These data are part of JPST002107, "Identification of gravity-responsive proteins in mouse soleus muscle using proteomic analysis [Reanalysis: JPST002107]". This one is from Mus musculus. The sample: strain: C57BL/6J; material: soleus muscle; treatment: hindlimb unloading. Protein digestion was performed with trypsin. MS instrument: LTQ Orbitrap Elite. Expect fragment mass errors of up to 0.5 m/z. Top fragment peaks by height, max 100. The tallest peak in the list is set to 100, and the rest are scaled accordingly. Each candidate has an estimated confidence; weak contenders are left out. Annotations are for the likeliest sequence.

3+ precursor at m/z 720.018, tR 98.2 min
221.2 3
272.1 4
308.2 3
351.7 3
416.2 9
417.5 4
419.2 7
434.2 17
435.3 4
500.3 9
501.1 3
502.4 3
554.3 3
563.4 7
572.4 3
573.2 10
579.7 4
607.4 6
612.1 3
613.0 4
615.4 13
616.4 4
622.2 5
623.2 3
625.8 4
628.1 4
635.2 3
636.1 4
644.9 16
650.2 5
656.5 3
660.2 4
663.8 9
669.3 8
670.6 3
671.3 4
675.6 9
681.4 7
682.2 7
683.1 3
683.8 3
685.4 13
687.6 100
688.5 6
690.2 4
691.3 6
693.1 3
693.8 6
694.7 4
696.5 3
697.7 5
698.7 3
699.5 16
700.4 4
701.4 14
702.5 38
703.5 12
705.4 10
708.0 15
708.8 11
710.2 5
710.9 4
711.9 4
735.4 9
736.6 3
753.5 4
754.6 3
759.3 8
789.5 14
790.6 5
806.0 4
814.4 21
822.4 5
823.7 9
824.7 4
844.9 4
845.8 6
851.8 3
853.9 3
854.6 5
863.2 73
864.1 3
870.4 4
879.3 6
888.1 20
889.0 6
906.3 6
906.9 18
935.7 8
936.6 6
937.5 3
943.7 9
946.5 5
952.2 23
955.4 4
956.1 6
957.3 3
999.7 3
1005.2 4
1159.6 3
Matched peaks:
  573.2 y_5
  702.5 y_6
  416.2 y_7(2+)
  946.5 y_8
  1159.6 y_10
  500.3 b_11(2+)
  943.7 b_19(2+)
  685.4 y_6-NH3
  814.4 y_7-NH3
  703.5 y_6 13C
Ranked matches:
1. ASQAVVVSEAGRGDEEDSVPR (confidence 0.70)